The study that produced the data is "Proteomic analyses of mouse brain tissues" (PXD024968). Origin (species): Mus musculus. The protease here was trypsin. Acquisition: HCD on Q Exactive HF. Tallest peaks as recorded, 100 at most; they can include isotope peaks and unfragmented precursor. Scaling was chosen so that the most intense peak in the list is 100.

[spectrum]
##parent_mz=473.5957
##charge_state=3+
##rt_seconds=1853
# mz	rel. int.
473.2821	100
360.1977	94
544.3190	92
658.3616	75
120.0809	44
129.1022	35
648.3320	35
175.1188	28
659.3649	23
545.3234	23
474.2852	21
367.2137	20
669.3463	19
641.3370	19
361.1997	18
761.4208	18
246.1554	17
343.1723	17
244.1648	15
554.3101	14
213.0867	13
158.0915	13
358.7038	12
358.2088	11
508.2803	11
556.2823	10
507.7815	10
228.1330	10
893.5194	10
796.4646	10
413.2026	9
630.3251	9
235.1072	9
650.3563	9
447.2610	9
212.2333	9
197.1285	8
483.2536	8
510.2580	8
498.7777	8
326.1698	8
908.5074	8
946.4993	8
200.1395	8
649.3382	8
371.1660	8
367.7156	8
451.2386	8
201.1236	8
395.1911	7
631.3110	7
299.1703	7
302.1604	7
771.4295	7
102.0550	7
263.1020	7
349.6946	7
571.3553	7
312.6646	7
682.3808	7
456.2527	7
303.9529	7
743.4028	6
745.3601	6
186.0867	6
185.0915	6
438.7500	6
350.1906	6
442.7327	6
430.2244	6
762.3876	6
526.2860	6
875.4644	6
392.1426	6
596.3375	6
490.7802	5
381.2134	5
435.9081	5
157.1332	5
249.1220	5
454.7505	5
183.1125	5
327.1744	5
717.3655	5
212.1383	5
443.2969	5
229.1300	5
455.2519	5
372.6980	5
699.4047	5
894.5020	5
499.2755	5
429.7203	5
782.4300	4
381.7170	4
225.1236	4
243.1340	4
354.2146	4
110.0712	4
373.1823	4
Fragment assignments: 102.0550 -> imm(E); 120.0809 -> imm(F); 129.1022 -> b2^2; 158.0915 -> y1-NH3; 175.1188 -> y1; 186.0867 -> int NA; 200.1395 -> int LN-CO; 225.1236 -> int EL-H2O; 228.1330 -> int LN; 229.1300 -> y2-NH3; 235.1072 -> int DF-CO; 243.1340 -> int EL; 246.1554 -> y2; 263.1020 -> int DF; 299.1703 -> int LNA; 343.1723 -> y3-NH3; 354.2146 -> b3-H2O; 360.1977 -> y3; 361.1997 -> y3 13C; 372.6980 -> b6-NH3^2; 381.2134 -> b6^2; 381.7170 -> b6^2 13C; 392.1426 -> int DFE; 429.7203 -> b7-NH3^2; 456.2527 -> y4-NH3; 544.3190 -> y5; 545.3234 -> y5 13C; 630.3251 -> b5-H2O; 631.3110 -> b5-NH3; 641.3370 -> y6-NH3; 648.3320 -> b5; 649.3382 -> b5 13C; 658.3616 -> y6; 659.3649 -> y6 13C; 743.4028 -> b6-H2O; 761.4208 -> b6; 875.4644 -> b7; 946.4993 -> b8
Possible peptides:
* KKDFELNALNAR: confident, 99%
Theoretical neutral mass: 1417.7678 Da | Error: -1.8 ppm | Explained intensity: 54% | Cleavages seen: 8 of 11